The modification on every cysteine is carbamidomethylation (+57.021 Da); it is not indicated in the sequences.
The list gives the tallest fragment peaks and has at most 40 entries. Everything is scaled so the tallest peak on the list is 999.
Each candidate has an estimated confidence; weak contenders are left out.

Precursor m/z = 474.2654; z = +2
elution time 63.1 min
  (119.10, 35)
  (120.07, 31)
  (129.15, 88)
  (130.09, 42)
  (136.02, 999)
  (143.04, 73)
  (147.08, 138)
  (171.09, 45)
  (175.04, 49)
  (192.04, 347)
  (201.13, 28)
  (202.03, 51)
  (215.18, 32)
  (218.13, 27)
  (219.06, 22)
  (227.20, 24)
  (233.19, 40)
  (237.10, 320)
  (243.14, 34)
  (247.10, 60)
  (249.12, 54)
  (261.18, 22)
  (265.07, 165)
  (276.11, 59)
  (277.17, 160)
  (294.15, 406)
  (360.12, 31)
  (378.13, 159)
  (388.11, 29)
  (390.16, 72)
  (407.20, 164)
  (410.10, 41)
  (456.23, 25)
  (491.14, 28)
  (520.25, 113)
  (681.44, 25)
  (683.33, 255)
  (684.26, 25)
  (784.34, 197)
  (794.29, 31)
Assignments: y1-18 at 129.15, y1 at 147.08, a2 at 237.10, b2-18 at 247.10, b2 at 265.07, y2-18 at 276.11, y2-17 at 277.17, y2 at 294.15, y3-17 at 390.16, y3 at 407.20, b3-18 at 410.10, y4 at 520.25, y5 at 683.33, y5 iso1 at 684.26, y6 at 784.34
Suggested sequence: YTYLIFK
P(correct): 99%
Modified residues: none
Molecular formula: C49H70N8O11
Monoisotopic mass: 946.5164 Da
Precursor mass error: -0.2 ppm
Intensity explained: 50%
Cleavages seen: 6 of 6
Order not fixed by the main ion series: none

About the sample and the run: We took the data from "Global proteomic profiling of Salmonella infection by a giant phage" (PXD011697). This sample is of Salmonella phage SPN3US origin. Enzyme: trypsin. Acquisition instrument: Orbitrap Fusion Lumos. Fragment tolerance: 0.5 m/z.